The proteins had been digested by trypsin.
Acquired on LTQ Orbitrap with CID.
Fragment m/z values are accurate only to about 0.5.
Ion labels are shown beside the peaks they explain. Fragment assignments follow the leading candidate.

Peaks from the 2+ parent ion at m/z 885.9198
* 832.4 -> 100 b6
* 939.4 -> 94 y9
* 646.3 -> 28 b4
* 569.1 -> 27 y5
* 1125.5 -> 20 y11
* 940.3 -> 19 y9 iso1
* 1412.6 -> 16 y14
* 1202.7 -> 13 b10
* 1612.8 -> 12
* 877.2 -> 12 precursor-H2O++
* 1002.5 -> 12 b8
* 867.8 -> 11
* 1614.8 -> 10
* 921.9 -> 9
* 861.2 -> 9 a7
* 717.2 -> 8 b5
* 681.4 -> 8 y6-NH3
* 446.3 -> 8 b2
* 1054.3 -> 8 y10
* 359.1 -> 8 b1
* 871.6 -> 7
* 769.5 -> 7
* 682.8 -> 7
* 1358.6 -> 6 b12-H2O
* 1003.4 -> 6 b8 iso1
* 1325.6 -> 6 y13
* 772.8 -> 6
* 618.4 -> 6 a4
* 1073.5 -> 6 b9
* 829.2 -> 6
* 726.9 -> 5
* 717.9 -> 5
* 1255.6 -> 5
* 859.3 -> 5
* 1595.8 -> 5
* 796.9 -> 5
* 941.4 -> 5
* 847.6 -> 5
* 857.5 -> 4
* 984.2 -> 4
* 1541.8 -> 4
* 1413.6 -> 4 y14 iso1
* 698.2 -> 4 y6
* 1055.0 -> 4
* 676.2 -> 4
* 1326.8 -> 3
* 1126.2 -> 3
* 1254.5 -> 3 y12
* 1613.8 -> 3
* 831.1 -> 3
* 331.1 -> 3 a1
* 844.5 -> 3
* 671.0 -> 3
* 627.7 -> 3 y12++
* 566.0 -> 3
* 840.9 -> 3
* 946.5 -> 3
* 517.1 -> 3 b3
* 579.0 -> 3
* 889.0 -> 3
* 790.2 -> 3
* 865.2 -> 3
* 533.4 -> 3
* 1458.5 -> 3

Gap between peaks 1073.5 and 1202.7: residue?
Spacing 129.2 -> glutamate (E), residue mass 129.0.

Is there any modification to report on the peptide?
Yes, this peptide carries a TMT 6/10/11-plex tag on the N-terminus.

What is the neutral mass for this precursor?
The expression (m/z − 1.00728) × 2 evaluates to 1769.825 Da.

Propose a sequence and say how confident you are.
(+229.16)-ESAEADGLAESSYGR
Match confidence: 99%

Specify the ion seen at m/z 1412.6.
m/z 1412.6 = y14; the last 14 residues (SAEADGLAESSYGR), charge 1+.

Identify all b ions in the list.
b1, b2, b3, b4, b5, b6, b8, b9 and b10.